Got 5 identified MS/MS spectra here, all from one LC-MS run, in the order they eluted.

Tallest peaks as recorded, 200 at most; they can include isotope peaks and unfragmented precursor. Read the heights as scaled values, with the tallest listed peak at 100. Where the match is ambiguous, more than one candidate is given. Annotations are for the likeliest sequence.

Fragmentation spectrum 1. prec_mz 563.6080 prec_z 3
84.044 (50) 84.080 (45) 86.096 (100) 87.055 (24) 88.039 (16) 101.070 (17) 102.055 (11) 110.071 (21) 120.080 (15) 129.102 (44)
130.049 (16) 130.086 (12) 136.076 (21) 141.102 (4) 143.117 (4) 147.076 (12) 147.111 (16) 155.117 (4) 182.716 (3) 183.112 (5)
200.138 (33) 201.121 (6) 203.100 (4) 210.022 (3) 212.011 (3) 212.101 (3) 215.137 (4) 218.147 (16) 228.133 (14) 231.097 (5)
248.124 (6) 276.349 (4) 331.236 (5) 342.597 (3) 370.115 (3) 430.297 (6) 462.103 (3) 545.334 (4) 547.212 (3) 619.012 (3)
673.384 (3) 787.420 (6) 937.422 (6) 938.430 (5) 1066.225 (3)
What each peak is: y1 +K at 147.11, y2 +A at 218.15, y3 +I at 331.24, y4 +V at 430.30, y5 +D at 545.33, y6 +Q at 673.38, y7 +N at 787.42, b2 +NL at 228.13, y1-18 at 129.10, y1-17 at 130.09, y2-17 at 201.12, a1 at 87.06, a2 at 200.14, int. TE-28 at 203.10, int. LT at 215.14, int. TE at 231.10, E-18 immonium at 84.04, K-17 immonium at 84.08, L/I immonium at 86.10, D immonium at 88.04, Q immonium at 101.07, E immonium at 102.06
Possible sequences:
1. NLTEDNSQNQDVIAK - 99%

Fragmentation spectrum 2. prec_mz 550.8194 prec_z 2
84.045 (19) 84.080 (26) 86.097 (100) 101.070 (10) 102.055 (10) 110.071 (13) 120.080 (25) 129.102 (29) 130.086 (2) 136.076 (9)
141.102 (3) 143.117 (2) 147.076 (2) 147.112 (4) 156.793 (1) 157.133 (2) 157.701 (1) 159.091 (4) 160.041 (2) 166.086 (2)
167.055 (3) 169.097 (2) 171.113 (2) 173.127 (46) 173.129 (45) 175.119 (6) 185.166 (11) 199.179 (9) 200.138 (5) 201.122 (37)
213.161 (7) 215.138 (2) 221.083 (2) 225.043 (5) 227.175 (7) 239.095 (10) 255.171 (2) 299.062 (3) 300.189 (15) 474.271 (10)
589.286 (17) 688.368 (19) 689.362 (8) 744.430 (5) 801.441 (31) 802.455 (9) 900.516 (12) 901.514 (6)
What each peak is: y1 +K at 147.11, y7 at 801.44, y8 +V at 900.52, b2 +LS at 201.12, b3 +V at 300.19, y1-18 at 129.10, y1-17 at 130.09, y2-18 at 200.14, a2 at 173.13, E-18 immonium at 84.05, K-17 immonium at 84.08, L/I immonium at 86.10, E immonium at 102.06, y8 M+1 at 901.51
Possible sequences:
1. LSVLNLNEAK - 90%

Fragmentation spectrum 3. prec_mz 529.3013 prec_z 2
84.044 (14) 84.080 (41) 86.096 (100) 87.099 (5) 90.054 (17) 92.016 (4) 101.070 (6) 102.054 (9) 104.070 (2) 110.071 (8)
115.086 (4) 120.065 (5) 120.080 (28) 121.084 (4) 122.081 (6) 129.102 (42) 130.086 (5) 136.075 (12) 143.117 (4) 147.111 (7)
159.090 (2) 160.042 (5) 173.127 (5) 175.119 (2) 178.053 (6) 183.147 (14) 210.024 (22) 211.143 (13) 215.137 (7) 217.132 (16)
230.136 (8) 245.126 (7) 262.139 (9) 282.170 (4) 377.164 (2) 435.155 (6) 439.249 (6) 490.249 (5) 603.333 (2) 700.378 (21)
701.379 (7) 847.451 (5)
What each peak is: y1 +K at 147.11, y2 +D at 262.14, y3 +D at 377.16, y4 +I at 490.25, y5 +I at 603.33, y6 +P at 700.38, y7 +F at 847.45, b2 +LP at 211.14, y1-18 at 129.10, y1-17 at 130.09, a2 at 183.15, int. PF-28 at 217.13, int. PF at 245.13, K-17 immonium at 84.08, L/I immonium at 86.10, F immonium at 120.08, L/I immonium M+1 at 87.10, F immonium M+1 at 121.08, y6 M+1 at 701.38
Possible sequences:
1. LPFPIIDDK - 99%

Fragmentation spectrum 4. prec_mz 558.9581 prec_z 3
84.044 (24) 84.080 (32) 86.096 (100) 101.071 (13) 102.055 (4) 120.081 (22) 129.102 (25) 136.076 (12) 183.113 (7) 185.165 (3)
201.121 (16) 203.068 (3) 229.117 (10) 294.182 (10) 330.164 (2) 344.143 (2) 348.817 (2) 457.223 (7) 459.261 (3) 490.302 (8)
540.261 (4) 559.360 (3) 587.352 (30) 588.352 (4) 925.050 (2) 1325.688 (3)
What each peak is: y2 +FK at 294.18, y4 +PV at 490.30, y5 +P at 587.35, b2 +LD at 229.12, b4 +LD at 457.22, y1-18 at 129.10, a2 at 201.12, int. DLT at 330.16, int. DLD at 344.14, Q-17 immonium at 84.04, K-17 immonium at 84.08, L/I immonium at 86.10, Q immonium at 101.07, F immonium at 120.08, y5 M+1 at 588.35
Possible sequences:
1. LDLDLTSDSQPPVFK - 90%

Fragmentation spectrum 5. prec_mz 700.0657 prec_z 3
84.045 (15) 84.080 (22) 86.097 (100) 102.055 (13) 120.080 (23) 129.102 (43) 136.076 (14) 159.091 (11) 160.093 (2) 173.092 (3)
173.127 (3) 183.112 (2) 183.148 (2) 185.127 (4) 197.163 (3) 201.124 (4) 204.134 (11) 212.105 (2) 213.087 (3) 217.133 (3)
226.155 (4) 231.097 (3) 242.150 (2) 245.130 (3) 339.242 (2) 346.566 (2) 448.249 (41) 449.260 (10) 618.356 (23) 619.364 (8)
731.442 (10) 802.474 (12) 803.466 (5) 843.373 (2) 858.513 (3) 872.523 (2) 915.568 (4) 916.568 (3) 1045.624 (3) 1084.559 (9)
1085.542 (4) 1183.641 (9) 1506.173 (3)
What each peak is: y2 +GK at 204.13, y4 +PF at 448.25, y6 +GL at 618.36, y7 +L at 731.44, y8 +A at 802.47, y9 +I at 915.57, b3 +KLP at 339.24, b10 at 1084.56, b11 +V at 1183.64, y1-18 at 129.10, int. VT-28 at 173.13, int. VT-18 at 183.11, int. IA at 185.13, int. VT at 201.12, int. TE-18 at 213.09, int. PF-28 at 217.13, int. TE at 231.10, int. ALG at 242.15, int. PF at 245.13, E-18 immonium at 84.05, K-17 immonium at 84.08, L/I immonium at 86.10, E immonium at 102.06, F immonium at 120.08, y6 M+1 at 619.36, y9 M+1 at 916.57
Possible sequences:
1. KLPGEVTETEVIALGLPFGK - 90%

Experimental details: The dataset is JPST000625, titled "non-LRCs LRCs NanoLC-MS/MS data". The sample originates from Mus musculus. FACS-sorted CD133+CD24– neural progenitor cells by H2B-GFP intensity; proteins digested and analysed by nanoLC-MS/MS on a Q Exactive, two injections per sample. Experimental condition: material: neural progenitor cells (CD133+CD24–), lateral ganglionic eminence; genotype: Tet-on H2B-GFP transgenic; treatment: doxycycline pulse at E9.5; time: embryonic day 17.5. Protease used: trypsin. Mass spectrometer used: Q Exactive.